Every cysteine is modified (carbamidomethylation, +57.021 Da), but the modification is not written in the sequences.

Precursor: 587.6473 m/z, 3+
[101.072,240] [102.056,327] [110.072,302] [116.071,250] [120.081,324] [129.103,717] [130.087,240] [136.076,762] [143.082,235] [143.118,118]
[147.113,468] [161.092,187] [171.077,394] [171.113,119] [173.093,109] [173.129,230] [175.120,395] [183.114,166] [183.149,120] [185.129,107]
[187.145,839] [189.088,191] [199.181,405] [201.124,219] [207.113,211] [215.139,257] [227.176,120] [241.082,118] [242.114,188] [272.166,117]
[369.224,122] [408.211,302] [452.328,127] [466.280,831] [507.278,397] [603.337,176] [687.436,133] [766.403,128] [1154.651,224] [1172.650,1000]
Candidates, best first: {"KPLIQEESDTIVSSSK": "strong"}
Precursor mass error: -0.2 ppm
Share of listed intensity explained: 27%
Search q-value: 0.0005
Residues the ladder does not order: K1-I4, Q5-I11
Peak annotations:
- 147.11: y1
- 161.09: y3²⁺
- 408.21: y4
- 507.28: y5
- 452.33: b4
- 129.10: y1-H2O
- 130.09: y1-NH3
- 603.34: y6-NH3
- 101.07: Q immonium
- 102.06: E immonium

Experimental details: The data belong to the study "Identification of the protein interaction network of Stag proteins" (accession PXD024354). Species of origin: Homo sapiens. Conditions of this sample: strain: HCT116 RAD21-mAID-mClover OsTIR1; material: chromatin-bound protein immunoprecipitate. Proteolytic enzyme: trypsin. Spectra from Q Exactive. Peaks come from MaxQuant's processed lists, in which most multiply charged fragments are given as 1+.